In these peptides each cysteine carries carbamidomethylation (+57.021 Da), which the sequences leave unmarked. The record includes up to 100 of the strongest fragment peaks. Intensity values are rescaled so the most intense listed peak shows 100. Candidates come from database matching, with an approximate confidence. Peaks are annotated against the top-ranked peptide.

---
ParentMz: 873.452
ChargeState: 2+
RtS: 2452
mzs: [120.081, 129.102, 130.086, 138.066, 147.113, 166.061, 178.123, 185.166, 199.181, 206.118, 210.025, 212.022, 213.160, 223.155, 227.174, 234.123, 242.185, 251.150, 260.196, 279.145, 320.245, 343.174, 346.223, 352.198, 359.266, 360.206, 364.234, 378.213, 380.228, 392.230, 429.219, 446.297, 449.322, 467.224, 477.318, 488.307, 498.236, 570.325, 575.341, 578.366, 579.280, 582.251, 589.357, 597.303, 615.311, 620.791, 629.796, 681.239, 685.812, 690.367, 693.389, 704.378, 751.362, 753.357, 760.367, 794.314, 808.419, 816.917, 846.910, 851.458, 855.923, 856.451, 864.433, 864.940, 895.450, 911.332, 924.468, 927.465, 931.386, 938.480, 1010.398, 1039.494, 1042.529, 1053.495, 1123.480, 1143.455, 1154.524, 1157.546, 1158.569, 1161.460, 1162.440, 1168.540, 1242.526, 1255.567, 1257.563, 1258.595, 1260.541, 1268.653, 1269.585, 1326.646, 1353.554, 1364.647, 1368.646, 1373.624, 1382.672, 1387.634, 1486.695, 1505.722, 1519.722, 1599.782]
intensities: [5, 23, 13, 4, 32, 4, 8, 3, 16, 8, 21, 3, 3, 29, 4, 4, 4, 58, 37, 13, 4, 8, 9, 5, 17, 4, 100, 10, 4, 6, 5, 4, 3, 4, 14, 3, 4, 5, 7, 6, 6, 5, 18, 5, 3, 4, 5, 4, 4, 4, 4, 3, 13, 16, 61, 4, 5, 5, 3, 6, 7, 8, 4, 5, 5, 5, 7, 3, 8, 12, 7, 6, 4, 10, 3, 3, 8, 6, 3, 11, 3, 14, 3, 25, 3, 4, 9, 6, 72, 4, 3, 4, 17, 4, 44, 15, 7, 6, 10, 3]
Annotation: no ion series assigned
Sequence: no confident match

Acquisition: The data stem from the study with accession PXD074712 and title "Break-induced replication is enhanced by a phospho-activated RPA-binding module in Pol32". Species in the dataset: Escherichia coli and Saccharomyces cerevisiae. Experimental condition: material: recombinant Trx-Pol32 RBM (aa 248-264) fusion protein expressed in E. coli; treatment: in vitro kinase reaction with TAP-tagged Cdc7. Proteins were subjected to digestion with trypsin. MS/MS on Orbitrap Exploris 480, fragmentation by HCD.